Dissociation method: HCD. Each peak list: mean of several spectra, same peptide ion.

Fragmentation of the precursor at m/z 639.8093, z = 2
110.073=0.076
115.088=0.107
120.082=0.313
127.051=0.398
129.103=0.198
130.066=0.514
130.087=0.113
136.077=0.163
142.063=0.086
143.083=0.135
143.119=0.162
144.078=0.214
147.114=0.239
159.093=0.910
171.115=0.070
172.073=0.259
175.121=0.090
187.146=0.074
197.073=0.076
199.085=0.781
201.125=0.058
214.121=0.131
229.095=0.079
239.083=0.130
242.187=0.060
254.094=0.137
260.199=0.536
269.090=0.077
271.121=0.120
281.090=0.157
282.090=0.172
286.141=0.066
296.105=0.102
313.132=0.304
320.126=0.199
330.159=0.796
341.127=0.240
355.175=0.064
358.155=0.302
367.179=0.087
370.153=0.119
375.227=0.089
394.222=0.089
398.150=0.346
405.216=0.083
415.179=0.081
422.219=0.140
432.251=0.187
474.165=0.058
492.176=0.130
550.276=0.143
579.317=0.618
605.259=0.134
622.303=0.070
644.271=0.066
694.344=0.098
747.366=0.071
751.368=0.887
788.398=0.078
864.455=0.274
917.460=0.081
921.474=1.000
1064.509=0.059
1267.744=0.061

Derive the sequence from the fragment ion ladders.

The precursor at m/z 639.8093, charge 2+, has a neutral mass of 1277.604 Da.

Reading the y ions from the C-terminus, with water plus a proton (19.018) as the start:
y1 147.114: +128.096 = K
y2 260.199: +113.085 = L/I
y3 375.227: +115.028 = D
y4 432.251: +57.024 = G
y5 579.317: +147.066 = F
y6 694.344: +115.027 = D
y7 751.368: +57.024 = G
y8 864.455: +113.087 = L/I
y9 921.474: +57.019 = G
Last y -> MH+ (whole peptide): 357.14 = a stretch of undetermined residues

The b-ion series, read from the N-terminus, with a start of 1.007 (one proton):
b? 172.073: +171.066 = maybe G + N; order not shown
b? 358.155: +186.082 = W
b? 415.179: +57.024 = G

Combined: <gap 171.066>WGLGDFGDLK. These steps give only the mass of each gap. Each L may be isoleucine.

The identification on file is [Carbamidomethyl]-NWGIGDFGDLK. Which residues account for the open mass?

[Carbamidomethyl]-N weighs 171.064, for the gap of 171.066.
Total: 1277.604 Da calculated, 1277.604 Da from the precursor.

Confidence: firm, 99%
Peak identities:
147.114 → y1
260.199 → y2
375.227 → y3
432.251 → y4
579.317 → y5
694.344 → y6
751.368 → y7
864.455 → y8
921.474 → y9
172.073 → b1
358.155 → b2
415.179 → b3
129.103 → y1-H2O
130.087 → y1-NH3
242.187 → y2-H2O
367.179 → y7-H2O²⁺
341.127 → b2-NH3
398.150 → b3-NH3
144.078 → a1
330.159 → a2
143.119 → internal GI-CO
171.115 → internal GI
286.141 → internal IGD
320.126 → internal GDF
120.082 → Imm-F
159.093 → Imm-W